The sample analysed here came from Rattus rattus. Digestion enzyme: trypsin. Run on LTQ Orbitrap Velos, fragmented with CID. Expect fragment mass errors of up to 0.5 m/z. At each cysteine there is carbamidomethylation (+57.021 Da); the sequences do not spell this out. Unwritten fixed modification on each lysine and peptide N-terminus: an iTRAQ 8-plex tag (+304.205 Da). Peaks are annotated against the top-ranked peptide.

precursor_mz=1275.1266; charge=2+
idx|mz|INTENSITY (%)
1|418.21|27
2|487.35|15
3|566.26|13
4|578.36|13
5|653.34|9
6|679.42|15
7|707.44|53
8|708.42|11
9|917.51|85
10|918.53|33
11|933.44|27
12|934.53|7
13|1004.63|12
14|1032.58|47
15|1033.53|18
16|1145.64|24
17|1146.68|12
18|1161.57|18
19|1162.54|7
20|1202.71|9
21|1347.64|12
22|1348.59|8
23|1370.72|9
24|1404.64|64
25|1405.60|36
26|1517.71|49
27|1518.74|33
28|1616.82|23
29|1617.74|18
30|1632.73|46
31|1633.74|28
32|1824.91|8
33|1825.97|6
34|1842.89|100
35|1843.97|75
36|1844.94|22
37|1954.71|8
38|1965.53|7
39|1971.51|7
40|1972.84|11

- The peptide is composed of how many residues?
  Number of residues: 19.

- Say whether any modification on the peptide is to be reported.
  No, there is none to report.

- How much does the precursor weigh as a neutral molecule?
  Evaluating 2 × (m/z − 1.00728) gives 2548.239 Da.

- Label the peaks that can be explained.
  566.26: y4
653.34: y5
917.51: y7
1161.57: y9
1347.64: y11
1404.64: y12
1517.71: y13
1616.82: y14
1842.89: y16
418.21: b1
578.36: b2
707.44: b3
933.44: b5
1145.64: b7
1202.71: b8
1632.73: b12
1824.91: y16-H2O
1370.72: b10-H2O
679.42: a3
1004.63: a6
1032.58: b6 or y8
708.42: b3 M+1
918.53: y7 M+1
934.53: b5 M+1
1146.68: b7 M+1
1162.54: y9 M+1
1348.59: y11 M+1
1405.60: y12 M+1
1518.74: y13 M+1
1617.74: y14 M+1
1633.74: b12 M+1
1843.97: y16 M+1

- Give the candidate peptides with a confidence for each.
  - LCEPEVLGSVEDTYSPFFR (confident)